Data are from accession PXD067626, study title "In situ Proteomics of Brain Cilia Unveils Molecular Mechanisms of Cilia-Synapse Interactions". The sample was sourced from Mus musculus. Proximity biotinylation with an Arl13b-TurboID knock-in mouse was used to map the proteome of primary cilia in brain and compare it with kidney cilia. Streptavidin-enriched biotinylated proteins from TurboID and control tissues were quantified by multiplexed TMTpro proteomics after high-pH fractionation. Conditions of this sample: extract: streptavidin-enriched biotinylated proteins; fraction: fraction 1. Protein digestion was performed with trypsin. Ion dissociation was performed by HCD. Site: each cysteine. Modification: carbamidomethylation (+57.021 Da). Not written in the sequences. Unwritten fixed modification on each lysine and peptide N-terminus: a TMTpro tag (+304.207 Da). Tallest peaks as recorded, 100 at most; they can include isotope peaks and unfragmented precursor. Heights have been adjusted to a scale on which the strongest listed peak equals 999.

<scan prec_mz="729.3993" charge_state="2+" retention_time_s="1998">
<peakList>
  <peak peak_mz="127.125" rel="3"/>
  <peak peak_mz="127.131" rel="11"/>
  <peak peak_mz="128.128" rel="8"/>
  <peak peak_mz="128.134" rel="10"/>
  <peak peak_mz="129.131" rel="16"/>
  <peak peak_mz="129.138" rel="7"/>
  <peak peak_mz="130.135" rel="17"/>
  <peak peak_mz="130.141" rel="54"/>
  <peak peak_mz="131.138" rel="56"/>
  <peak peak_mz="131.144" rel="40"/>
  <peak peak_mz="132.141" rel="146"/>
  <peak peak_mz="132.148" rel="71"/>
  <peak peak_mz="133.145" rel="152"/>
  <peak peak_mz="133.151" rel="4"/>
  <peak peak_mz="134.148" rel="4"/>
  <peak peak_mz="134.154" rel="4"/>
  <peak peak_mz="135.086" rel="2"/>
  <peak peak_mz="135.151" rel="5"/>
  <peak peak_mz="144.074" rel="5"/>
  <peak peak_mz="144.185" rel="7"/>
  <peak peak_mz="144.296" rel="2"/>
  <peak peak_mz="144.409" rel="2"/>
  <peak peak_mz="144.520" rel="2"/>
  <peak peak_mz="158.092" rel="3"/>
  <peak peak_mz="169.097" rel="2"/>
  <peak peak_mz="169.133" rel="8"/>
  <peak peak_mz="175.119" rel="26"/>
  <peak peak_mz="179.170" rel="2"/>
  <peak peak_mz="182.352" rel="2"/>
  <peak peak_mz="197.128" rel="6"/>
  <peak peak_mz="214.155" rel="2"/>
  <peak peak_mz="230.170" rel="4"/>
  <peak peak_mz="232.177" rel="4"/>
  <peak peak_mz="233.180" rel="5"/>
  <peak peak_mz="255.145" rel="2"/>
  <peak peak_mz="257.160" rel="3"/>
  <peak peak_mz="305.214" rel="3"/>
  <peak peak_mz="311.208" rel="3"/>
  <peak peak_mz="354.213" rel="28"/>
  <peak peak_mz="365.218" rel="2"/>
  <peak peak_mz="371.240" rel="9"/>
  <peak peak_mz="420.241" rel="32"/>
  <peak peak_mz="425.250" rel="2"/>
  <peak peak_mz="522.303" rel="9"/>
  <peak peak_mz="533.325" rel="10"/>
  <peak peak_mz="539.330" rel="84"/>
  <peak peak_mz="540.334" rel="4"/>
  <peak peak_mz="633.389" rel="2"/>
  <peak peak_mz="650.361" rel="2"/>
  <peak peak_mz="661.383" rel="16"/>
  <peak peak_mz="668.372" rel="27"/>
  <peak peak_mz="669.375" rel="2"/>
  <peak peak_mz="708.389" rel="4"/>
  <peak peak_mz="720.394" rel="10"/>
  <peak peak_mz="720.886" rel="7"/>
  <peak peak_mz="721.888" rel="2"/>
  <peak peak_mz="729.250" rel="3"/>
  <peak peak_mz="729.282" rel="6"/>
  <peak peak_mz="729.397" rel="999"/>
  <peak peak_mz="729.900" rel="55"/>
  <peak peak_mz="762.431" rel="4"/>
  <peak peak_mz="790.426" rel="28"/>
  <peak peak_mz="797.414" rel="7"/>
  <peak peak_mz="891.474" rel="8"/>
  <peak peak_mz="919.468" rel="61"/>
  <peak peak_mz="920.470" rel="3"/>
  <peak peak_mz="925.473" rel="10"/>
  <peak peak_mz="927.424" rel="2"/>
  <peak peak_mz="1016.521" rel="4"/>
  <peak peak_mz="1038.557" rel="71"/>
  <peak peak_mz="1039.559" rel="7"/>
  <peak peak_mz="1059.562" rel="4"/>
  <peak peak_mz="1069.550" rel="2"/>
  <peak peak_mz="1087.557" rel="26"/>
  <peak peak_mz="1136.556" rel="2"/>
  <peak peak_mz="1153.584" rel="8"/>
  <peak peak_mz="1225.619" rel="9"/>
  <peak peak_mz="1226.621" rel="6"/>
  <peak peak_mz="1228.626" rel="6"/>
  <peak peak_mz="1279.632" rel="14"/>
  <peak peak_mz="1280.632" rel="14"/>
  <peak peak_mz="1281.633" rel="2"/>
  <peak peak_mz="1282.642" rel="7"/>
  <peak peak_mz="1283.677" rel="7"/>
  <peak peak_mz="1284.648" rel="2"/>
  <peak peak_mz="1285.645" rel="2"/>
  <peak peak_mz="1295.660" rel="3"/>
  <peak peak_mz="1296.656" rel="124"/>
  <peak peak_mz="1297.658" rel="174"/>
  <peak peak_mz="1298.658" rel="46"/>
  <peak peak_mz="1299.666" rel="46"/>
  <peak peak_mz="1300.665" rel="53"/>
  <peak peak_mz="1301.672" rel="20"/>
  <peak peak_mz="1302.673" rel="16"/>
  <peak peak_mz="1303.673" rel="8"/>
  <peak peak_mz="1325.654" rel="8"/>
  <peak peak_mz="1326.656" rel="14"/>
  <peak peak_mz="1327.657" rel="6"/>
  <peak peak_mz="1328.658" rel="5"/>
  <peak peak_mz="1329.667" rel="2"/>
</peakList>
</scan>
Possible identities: {"DLQEEPAPVR": "99%"}
Mods: only the fixed ones
Elemental formula: C57[13C]7H105N15[15N]2O21
Calculated mass: 1456.7846 Da
Precursor mass error: -0.4 ppm
Backbone bonds with an ion: 8 of 9
Neutral mass: 1456.784 Da
Residues whose order the peaks leave open: P8-V9
Fragment matches: 127.13 reporter; 127.13 reporter; 128.13 reporter; 128.13 reporter; 129.13 reporter; 129.14 reporter; 130.14 reporter; 130.14 reporter; 131.14 reporter; 131.14 reporter; 132.14 reporter; 132.15 reporter; 133.15 reporter; 133.15 reporter; 134.15 reporter; 134.15 reporter; 135.15 reporter; 158.09 y1-NH3+; 169.10 PA internal; 169.13 PV-CO internal; 175.12 y1+; 197.13 PV internal; 257.16 y2-NH3+; 305.21 intact tag; 354.21 y3-NH3+; 365.22 PAPV internal; 371.24 y3+; 420.24 b1+; 425.25 y4-NH3+; 522.30 y5-NH3+; 533.33 b2+; 539.33 y5+; 540.33 y5+ isotope; 633.39 a3+; 650.36 y6-H2O+; 661.38 b3+; 668.37 y6+; 669.38 y6+ isotope; 720.39 precursor-H2O++; 720.89 precursor-NH3++; 729.40 precursor++; 729.90 precursor++ isotope; 762.43 a4+; 790.43 b4+; 797.41 y7+; 891.47 a5+; 919.47 b5+; 920.47 b5+ isotope; 925.47 y8+; 1016.52 b6+; 1038.56 y9+; 1039.56 y9+ isotope; 1059.56 a7+; 1069.55 b7-H2O+; 1087.56 b7+; 1283.68 b9+